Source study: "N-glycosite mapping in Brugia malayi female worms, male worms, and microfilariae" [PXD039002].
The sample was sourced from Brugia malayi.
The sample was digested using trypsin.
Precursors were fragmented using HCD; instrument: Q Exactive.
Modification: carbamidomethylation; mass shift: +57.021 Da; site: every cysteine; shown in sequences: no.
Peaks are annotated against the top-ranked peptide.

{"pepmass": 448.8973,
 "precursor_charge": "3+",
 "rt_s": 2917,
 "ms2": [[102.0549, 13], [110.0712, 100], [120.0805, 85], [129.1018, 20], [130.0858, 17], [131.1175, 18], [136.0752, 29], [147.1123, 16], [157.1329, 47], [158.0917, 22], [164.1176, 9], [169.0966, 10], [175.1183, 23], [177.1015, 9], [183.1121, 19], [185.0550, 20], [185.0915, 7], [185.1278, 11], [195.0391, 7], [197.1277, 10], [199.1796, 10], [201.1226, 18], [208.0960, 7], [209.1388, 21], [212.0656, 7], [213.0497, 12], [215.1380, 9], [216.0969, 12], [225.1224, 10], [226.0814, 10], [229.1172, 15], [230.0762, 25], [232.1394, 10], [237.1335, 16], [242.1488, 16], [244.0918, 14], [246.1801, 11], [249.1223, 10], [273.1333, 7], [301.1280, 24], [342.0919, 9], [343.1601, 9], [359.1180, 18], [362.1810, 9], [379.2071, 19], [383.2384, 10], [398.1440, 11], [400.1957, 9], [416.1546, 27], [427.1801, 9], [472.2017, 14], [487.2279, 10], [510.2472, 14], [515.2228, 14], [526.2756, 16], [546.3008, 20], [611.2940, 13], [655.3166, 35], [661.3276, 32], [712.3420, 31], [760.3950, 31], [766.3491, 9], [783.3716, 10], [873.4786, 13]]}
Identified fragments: y1 +K = 147.11 | y2 +V = 246.18 | y3 +H = 383.24 | y4 +Y = 546.30 | y5 +D = 661.33 | y6 +V = 760.40 | y7 +I = 873.48 | b2 +LD = 229.12 | b3 +N = 343.16 | b4 +E = 472.20 | y1-H2O = 129.10 | y1-NH3 = 130.09 | a2 = 201.12 | int. DNE = 359.12 | int. YHV = 400.20 | int. DYH = 416.15 | int. VDYH = 515.22 | imm. E = 102.05 | imm. H = 110.07 | imm. Y = 136.08
Best hit: LDNEIVDYHVK (0.99)
Theoretical neutral mass: 1343.6721 Da
Intensity explained: 38%
Bonds covered: 9 of 10
Another precursor seems to contribute: IQEFFGR, 2+, precursor 448.73. Ions: y1 = 175.12 | y2 = 232.14 | b2 = 242.15 | y3 = 379.21 | y4 = 526.28 | y5 = 655.32 | y6 = 783.37